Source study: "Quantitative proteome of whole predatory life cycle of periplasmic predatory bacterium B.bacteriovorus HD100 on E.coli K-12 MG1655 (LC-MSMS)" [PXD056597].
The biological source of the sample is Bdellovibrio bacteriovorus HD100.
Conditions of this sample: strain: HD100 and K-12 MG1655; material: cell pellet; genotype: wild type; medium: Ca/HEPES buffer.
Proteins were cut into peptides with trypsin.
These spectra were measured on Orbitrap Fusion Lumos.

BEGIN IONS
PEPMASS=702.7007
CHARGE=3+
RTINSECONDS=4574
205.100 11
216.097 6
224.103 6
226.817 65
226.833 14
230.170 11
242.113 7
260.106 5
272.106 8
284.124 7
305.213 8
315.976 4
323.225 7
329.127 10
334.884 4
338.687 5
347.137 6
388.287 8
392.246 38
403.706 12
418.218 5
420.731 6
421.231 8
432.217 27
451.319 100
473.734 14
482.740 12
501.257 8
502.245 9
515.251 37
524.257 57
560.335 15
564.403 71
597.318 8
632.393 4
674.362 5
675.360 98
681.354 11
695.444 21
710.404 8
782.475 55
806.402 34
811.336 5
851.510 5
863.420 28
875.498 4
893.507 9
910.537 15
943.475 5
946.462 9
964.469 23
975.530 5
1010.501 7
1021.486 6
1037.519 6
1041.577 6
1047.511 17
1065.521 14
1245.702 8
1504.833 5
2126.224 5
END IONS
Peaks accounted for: 216.097 int. QS, 260.106 int. MQ, 284.124 int. PAD, 305.213 cleaved tag, 329.127 int. MQS-H2O, 347.137 int. MQS, 392.246 b1, 451.319 y1, 560.335 b3, 564.403 y2, 675.360 b4, 695.444 y3, 782.475 y4, 806.402 b5, 863.420 b6, 893.507 y5-NH3, 910.537 y5, 946.462 b7-H2O, 964.469 b7, 1037.519 a8, 1041.577 y6, 1047.511 b8-H2O, 1065.521 b8
Possible peptides:
1. (tmtpro)-SPADMGTTMQSMLK(tmtpro) | 99%
Mods: a TMTpro tag on the N-terminus and a TMTpro tag on K14
Calculated mass: 2105.0816 Da
Error: -0.6 ppm
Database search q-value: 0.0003
Protein match: Succinate--CoA ligase [ADP-forming] subunit alpha (sucD, Q6MGW0)
Species: Bdellovibrio bacteriovorus
Observed mass: 2105.080 Da